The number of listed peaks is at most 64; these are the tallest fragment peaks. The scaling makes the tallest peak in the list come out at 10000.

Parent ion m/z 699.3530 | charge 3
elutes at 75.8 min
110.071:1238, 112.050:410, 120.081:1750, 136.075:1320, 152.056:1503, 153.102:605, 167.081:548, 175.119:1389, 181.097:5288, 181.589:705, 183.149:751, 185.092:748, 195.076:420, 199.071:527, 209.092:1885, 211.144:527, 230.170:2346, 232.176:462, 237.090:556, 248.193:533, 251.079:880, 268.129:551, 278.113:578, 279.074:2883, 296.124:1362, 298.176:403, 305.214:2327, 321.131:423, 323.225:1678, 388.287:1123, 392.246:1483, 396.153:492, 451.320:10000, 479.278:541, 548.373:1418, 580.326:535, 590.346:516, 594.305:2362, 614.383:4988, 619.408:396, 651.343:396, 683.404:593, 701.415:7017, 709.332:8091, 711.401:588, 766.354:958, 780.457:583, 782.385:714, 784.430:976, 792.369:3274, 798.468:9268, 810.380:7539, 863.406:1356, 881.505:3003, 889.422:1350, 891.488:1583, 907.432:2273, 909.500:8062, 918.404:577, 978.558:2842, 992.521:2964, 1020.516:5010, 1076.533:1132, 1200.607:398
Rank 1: [+304.2071]-SSDDTPLPT[+79.9663]PSYK[+304.2071] (0.99)
Formula: C77[13C]14H145N16[15N]4O33P
Calculated monoisotopic mass: 2095.0372 Da
Precursor error: +0.0 ppm
Share of listed intensity explained: 66%
Bonds covered: 11 of 12
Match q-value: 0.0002
Measured neutral mass: 2095.037 Da
Residues the ladder does not order: P8-T9
Peak identities: imm(Y) 136.075 | int PS-H2O 167.081 | int PL-CO 183.149 | int PS 185.092 | int PL 211.144 | int PT[+79.9663]-CO 251.079 | int PT[+79.9663] 279.074 | tag ion 305.214 | b1 392.246 | y1 451.320 | b2 479.278 | b3 594.305 | y2 614.383 | y3-H2O 683.404 | y3 701.415 | b4 709.332 | y4-H2O 780.457 | a5 782.385 | b5-H2O 792.369 | y4 798.468 | b5 810.380 | y5-H3PO4 881.505 | b6-H2O 889.422 | b6 907.432 | y6-H3PO4 978.558 | a7 992.521 | b7 1020.516 | y6 1076.533 | b9-H3PO4 1200.607

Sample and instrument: Species: Mus musculus. Recorded for this sample: material: chondrocytes; extract: phosphopeptide enriched (Fe-NTA); fraction: 04. For digestion, trypsin was used. Analysis was carried out on Orbitrap Fusion Lumos.